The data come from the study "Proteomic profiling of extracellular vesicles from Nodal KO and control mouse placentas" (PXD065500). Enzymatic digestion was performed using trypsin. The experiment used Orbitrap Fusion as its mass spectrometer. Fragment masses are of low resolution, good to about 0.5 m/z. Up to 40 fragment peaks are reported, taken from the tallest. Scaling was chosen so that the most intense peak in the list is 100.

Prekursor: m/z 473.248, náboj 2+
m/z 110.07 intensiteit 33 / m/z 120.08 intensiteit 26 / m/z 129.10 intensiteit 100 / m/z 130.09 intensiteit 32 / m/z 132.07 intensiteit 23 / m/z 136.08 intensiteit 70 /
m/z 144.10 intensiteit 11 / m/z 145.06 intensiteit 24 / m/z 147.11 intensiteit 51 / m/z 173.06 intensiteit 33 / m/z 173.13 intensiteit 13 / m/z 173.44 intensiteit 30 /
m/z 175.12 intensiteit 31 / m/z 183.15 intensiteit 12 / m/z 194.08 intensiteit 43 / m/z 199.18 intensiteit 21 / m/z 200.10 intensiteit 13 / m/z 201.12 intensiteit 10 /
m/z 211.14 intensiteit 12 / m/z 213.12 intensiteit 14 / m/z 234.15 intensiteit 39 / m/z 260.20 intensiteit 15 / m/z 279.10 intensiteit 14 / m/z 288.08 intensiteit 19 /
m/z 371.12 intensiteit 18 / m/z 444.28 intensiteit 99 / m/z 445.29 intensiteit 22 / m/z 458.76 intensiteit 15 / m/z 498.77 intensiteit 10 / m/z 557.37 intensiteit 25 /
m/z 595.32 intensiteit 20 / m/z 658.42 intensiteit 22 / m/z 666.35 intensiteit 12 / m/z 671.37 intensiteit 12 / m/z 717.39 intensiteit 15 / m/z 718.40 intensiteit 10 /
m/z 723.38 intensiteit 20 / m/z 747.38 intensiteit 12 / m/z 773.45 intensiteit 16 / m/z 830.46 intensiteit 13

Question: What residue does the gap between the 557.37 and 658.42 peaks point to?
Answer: The spacing comes out at 101.05. That corresponds to threonine (T), residue mass 101.05.

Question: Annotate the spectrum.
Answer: 147.11 [y1], 557.37 [y5], 658.42 [y6], 288.08 [b3], 129.10 [y1-H2O], 260.20 [y2 or a3]

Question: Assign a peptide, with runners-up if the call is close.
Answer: EGTTAPELK
Chance of being right: 99%